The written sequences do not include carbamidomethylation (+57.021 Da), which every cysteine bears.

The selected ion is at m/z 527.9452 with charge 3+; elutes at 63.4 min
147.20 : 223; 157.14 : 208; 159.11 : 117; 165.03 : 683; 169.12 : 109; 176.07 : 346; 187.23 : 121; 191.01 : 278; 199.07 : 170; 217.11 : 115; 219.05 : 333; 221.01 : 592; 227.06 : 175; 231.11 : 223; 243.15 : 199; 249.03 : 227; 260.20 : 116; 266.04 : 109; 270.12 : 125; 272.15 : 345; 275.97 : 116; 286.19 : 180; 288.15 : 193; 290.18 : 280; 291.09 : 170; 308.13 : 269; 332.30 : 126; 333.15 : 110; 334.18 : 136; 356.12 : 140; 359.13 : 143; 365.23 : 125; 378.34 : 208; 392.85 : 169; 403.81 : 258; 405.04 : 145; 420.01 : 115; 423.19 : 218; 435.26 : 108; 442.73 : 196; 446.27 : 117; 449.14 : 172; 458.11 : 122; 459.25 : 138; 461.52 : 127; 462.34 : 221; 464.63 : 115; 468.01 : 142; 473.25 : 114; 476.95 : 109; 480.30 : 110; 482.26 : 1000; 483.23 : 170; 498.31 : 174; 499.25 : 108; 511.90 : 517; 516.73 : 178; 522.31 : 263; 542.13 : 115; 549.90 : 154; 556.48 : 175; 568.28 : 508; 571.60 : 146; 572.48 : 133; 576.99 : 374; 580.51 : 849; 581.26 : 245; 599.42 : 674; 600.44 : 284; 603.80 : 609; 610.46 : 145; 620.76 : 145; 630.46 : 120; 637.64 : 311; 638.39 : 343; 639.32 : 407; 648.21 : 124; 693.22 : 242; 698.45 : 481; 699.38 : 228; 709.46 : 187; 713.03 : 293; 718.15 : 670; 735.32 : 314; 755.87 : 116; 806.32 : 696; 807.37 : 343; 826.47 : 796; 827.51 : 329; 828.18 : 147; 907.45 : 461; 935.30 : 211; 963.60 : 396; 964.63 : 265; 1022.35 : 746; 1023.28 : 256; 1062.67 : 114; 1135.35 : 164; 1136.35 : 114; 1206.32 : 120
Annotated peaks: 157.14 -> y1-H2O | 272.15 -> y2 | 308.13 -> b2 | 423.19 -> b3 | 442.73 -> b7²⁺ | 480.30 -> y4-H2O | 482.26 -> y8²⁺ | 498.31 -> y4 | 580.51 -> y10²⁺ | 599.42 -> y5 | 600.44 -> y5 isotope | 637.64 -> y11²⁺ | 698.45 -> y6 | 699.38 -> y6 isotope | 718.15 -> y12²⁺ | 826.47 -> y7 | 827.51 -> y7 isotope | 963.60 -> y8 | 964.63 -> y8 isotope | 1062.67 -> y9
Interpretation: FCDPVHQVTIIPR (prob. 99%)
Formula: C71H112N20O19S
Monoisotopic mass: 1580.8133 Da
Precursor mass error: +0.3 ppm
Explained intensity: 31%
Cleavages seen: 10 of 12
Source protein: ATP-dependent zinc metalloprotease FtsH (ftsH, D6GSH1)
Position in protein: 438-450
Stretches of unproven order: P12-R13

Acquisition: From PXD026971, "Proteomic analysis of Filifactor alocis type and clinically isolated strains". This one is from Filifactor alocis. Plate-grown cells (FAA, anaerobic, 3 days) suspended in PBS, digested with PreOmics iST kit; nano-LC C18 (EASY-Spray) 110 min gradient, Orbitrap Fusion DDA, HCD ion trap MS/MS; pooled reference sample for Progenesis label-free quantification. Conditions of this sample: material: cells; medium: fastidious anaerobe agar; time: 3 days; extract: tryptic digest (PreOmics iST). Digest: trypsin. Spectra were acquired by HCD fragmentation; the instrument was Orbitrap Fusion. Fragment m/z values are accurate only to about 0.5.